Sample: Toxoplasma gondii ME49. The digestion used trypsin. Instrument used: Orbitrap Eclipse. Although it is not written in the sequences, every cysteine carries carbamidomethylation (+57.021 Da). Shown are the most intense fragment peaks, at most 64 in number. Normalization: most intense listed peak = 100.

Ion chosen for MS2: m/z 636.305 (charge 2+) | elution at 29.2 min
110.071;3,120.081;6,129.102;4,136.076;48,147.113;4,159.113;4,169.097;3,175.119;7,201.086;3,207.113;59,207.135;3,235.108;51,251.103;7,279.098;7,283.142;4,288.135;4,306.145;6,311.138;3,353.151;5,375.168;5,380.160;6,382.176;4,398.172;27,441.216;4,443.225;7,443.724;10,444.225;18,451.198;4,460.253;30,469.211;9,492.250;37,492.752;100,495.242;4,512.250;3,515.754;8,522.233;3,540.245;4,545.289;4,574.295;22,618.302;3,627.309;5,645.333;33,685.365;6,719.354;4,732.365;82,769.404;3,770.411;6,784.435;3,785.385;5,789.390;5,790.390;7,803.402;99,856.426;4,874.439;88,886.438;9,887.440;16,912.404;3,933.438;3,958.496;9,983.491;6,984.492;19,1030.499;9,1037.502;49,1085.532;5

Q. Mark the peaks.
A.
| m/z | ion |
|---|---|
| 175.12 | y1+ +R |
| 460.25 | y4+ +PST |
| 574.30 | y5+ +N |
| 645.33 | y6+ +A |
| 732.37 | y7+ +S |
| 803.40 | y8+ +A |
| 874.44 | y9+ +A |
| 1037.50 | y10+ +Y |
| 235.11 | b2+ +SF |
| 398.17 | b3+ +Y |
| 469.21 | b4+ +A |
| 540.25 | b5+ +A |
| 443.23 | y4-NH3+ |
| 785.39 | y8-H2O+ |
| 856.43 | y9-H2O+ |
| 380.16 | b3-H2O+ |
| 451.20 | b4-H2O+ |
| 522.23 | b5-H2O+ |
| 207.11 | a2+ |
| 441.22 | a4+ |
| 512.25 | a5+ |
| 283.14 | int ANP |
| 306.15 | int YAA |
| 311.14 | int FY |
| 382.18 | int FYA |
| 120.08 | imm F |
| 136.08 | imm Y |

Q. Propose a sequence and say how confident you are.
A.
#1 SFYAASANPSTR, confident, 99%

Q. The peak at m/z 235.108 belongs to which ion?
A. The signal at m/z 235.108 is annotated b2+: the first 2 residues (SF), charge 1+.

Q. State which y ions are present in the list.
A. y1, y4, y5, y6, y7, y8, y9 and y10.